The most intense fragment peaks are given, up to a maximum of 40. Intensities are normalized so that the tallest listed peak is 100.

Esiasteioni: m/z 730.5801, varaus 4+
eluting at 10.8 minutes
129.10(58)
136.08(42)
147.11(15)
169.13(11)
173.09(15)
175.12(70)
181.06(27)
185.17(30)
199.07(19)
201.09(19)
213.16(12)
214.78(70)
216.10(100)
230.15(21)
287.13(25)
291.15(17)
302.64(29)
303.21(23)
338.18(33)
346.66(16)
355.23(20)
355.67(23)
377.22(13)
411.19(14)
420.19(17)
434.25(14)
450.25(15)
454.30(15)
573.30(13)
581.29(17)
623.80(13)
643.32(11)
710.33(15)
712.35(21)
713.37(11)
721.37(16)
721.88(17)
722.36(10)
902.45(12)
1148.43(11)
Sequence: SQAETGEIKGHYLNATAGTC(triox)EEMM(ox)KR (20%); or SQAETGEIKGHYLNATAGTC(triox)EEM(ox)MKR (15%); or other (65%)
The peaks do not settle the modification site.
Precursor neutral mass: 2918.291 Da
Fragment matches (top candidate): immonium Y 136.08, int. AT 173.09, y1 175.12, b2-NH3 199.07, int. AE 201.09, b2 216.10, b3 287.13, y4^2+ 291.15, y2 303.21, y5-H2O^2+ 346.66, y5^2+ 355.67, y6-H2O^2+ 411.19, y6^2+ 420.19, y3 450.25, y4 581.29, y5 710.33, y9 1148.43

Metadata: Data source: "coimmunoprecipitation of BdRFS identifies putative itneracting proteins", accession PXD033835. Sample from Brachypodium distachyon. The sample: material: leaf; health: healthy; extract: co-immunoprecipitation eluate, in-gel trypsin digest. Digestion enzyme: trypsin. Spectra from Q Exactive HF, fragmentation method HCD.